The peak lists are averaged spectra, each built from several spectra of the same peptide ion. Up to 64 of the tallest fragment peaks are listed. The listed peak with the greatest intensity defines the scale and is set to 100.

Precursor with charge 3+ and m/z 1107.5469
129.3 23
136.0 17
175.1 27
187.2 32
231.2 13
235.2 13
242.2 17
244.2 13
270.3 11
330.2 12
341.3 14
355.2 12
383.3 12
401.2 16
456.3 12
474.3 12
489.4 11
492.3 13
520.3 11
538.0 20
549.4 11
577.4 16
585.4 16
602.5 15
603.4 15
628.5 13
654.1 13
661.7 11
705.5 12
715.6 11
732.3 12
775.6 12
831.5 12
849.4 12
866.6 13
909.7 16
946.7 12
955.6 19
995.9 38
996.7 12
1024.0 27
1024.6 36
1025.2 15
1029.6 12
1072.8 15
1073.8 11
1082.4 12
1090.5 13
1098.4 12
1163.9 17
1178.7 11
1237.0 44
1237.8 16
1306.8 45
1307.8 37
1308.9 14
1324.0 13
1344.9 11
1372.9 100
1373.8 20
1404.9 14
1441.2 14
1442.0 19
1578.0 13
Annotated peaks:
m/z 136.0: imm. Y
m/z 231.2: b2
m/z 242.2: y2-H2O
m/z 270.3: b3-H2O
m/z 401.2: y4-NH3
m/z 456.3: b5-H2O
m/z 474.3: b5
m/z 489.4: y5
m/z 585.4: b6-H2O or y6-NH3
m/z 602.5: y6
m/z 654.1: y12++
m/z 715.6: y7
m/z 732.3: b7-H2O
m/z 831.5: b8-H2O
m/z 849.4: b8
m/z 909.7: y9
m/z 995.9: y19++
m/z 1024.0: y20++
m/z 1072.8: y10 or y21-H2O++
m/z 1237.0: y23++
m/z 1306.8: y12
m/z 1307.8: y12 isotope
m/z 1578.0: y15
Leading candidate: TEGGEEFVFYDGPPFATGLPHYGHILAGTIK
Certainty: near certain, 99%
PTMs: none; Elemental formula: C156H222N36O45; Calculated monoisotopic mass: 3319.6190 Da; Bond coverage: 11 of 30; Order not shown by the fragments: T1-E2, G3-E5, E6-V8, F9-D11, P13-A16, T17-L19, P20-Y22, G23-H24, A27-K31

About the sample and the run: The sample was obtained from Zea mays. Peptides were fragmented with HCD. Fragment tolerance: 0.5 m/z.